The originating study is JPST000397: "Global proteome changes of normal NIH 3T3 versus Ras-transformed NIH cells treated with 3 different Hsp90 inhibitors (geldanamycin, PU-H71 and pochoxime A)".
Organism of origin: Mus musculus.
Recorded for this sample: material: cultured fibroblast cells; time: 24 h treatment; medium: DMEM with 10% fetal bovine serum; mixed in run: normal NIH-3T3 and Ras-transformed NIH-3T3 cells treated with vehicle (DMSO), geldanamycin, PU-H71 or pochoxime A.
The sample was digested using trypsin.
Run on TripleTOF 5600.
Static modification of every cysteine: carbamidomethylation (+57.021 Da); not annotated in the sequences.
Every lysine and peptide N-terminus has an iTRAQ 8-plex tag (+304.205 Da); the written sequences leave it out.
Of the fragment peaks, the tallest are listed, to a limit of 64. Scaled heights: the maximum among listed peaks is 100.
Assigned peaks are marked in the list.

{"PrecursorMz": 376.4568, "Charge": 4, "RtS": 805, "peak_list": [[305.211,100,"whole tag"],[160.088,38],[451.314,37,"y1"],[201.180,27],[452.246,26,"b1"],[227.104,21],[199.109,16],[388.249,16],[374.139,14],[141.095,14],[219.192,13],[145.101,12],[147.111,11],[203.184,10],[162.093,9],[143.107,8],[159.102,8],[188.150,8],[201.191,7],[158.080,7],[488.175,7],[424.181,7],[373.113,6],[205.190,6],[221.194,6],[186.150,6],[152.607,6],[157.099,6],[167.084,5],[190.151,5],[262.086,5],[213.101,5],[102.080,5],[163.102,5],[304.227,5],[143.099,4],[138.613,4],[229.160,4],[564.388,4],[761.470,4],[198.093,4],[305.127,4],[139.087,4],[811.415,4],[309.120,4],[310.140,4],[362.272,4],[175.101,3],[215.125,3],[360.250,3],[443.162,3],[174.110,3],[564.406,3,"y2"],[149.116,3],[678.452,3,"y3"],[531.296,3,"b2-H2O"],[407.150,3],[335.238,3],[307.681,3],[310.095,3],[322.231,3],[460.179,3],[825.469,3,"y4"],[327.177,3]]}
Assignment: M[+15.9949]PEM[+15.9949]NIK (90%)
Calculated mass: 1501.8094 Da
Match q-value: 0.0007
Protein match: AHNAK nucleoprotein (Ahnak, E9Q616)
Precursor neutral mass: 1501.798 Da